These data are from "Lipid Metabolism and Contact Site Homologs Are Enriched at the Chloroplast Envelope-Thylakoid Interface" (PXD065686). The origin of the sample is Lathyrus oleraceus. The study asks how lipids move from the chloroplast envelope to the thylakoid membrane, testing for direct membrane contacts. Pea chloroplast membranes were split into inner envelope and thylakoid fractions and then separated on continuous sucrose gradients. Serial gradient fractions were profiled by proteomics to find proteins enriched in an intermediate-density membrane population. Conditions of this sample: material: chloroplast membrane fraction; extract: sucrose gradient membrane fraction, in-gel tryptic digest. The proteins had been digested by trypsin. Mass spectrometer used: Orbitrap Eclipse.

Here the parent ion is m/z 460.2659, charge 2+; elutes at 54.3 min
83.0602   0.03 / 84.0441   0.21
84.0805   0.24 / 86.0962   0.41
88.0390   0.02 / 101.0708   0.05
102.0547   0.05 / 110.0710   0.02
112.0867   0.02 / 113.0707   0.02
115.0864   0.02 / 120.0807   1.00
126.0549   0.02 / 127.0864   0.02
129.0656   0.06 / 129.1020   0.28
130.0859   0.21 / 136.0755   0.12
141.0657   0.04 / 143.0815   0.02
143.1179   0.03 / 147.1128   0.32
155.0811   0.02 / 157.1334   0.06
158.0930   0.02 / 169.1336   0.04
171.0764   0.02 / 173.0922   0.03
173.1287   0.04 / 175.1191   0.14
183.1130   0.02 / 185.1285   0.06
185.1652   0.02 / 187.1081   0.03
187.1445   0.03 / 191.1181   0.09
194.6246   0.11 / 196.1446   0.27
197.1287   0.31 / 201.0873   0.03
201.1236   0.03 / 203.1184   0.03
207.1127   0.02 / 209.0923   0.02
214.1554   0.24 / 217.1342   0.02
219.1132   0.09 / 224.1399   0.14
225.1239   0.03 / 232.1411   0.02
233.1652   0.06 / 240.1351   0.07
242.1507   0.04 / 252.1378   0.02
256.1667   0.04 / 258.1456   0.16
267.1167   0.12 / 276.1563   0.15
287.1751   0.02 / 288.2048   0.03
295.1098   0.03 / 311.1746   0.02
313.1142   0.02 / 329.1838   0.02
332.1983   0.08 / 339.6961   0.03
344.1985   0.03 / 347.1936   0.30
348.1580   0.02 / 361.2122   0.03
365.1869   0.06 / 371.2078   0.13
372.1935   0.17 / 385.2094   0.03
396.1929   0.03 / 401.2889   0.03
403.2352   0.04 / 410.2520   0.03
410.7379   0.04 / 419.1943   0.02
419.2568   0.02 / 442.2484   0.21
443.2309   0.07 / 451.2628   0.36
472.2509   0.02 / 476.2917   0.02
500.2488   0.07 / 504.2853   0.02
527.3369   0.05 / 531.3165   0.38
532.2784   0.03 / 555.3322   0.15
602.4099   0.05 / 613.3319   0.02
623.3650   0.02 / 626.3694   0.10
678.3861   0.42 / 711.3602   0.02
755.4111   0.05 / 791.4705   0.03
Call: QLFALAEK
Match confidence: 99%
Lower-ranked matches: -
PTMs: none | Molecular formula: C43H70N10O12 | Monoisotopic mass: 918.5175 Da | Precursor mass error: -0.2 ppm | Explained intensity: 71% | Cleavages seen: 6 of 7 | Precursor neutral mass: 918.517 Da
Fragment matches:
m/z 84.04: Imm-E-H2O
m/z 84.08: Imm-K-NH3
m/z 86.10: Imm-L/I
m/z 101.07: a1
m/z 102.05: Imm-E
m/z 120.08: Imm-F
m/z 129.10: y1-H2O
m/z 130.09: y1-NH3
m/z 147.11: y1
m/z 157.13: int(AL-CO)
m/z 173.09: int(AE-CO)
m/z 185.13: int(AL)
m/z 191.12: int(FA-CO)
m/z 201.09: int(AE)
m/z 214.16: a2
m/z 219.11: int(FA)
m/z 224.14: b2-H2O
m/z 225.12: b2-NH3
m/z 242.15: b2
m/z 256.17: int(ALA)
m/z 258.15: y2-H2O
m/z 276.16: y2
m/z 329.18: y3-H2O
m/z 332.20: int(LFA)
m/z 339.70: y6++
m/z 347.19: y3
m/z 371.21: b3-H2O
m/z 372.19: b3-NH3
m/z 385.21: int(ALAE)
m/z 403.24: int(FALA)
m/z 442.25: b4-H2O
m/z 443.23: b4-NH3
m/z 451.26: precursor-H2O++
m/z 531.32: y5
m/z 555.33: b5-H2O
m/z 626.37: b6-H2O
m/z 678.39: y6
m/z 755.41: b7-H2O
m/z 791.47: y7